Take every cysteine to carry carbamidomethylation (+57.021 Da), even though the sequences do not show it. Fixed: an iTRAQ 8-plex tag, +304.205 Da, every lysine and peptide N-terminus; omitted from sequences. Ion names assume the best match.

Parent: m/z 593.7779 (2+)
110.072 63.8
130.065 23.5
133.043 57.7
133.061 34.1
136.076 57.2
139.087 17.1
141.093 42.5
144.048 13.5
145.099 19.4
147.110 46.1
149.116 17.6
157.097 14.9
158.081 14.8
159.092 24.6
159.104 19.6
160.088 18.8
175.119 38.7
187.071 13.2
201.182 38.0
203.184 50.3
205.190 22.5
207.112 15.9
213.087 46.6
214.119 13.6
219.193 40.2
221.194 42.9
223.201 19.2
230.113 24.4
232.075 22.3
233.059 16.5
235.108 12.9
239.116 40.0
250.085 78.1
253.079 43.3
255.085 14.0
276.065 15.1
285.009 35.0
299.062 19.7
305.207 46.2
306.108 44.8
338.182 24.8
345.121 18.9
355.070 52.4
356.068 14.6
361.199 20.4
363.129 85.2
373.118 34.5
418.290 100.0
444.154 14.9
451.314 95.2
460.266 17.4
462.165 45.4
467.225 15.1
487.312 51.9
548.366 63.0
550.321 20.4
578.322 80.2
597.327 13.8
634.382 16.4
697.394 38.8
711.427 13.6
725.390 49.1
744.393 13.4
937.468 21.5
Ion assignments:
250.085 → y2
462.165 → y4
418.290 → b1
578.322 → b2
725.390 → b3
937.468 → b5
232.075 → y2-H2O
444.154 → y4-H2O
550.321 → a2
697.394 → a3
133.043 → immonium C(cam)
Putative peptide: LCFPDCA
Probability correct: 85%
Lower-ranked matches: another sequence or form (15%)
Matched intensity: 24%
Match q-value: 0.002
Specificity: one end was not made by the enzyme
Order not fixed by the main ion series: P4-D5, C6-A7

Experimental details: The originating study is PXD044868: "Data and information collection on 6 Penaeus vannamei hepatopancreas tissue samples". Sample organism: Penaeus vannamei. The sample: material: hepatopancreas; treatment: white spot syndrome virus infection; time: 12 h post infection. Digested with trypsin. Data acquired on Q Exactive HF.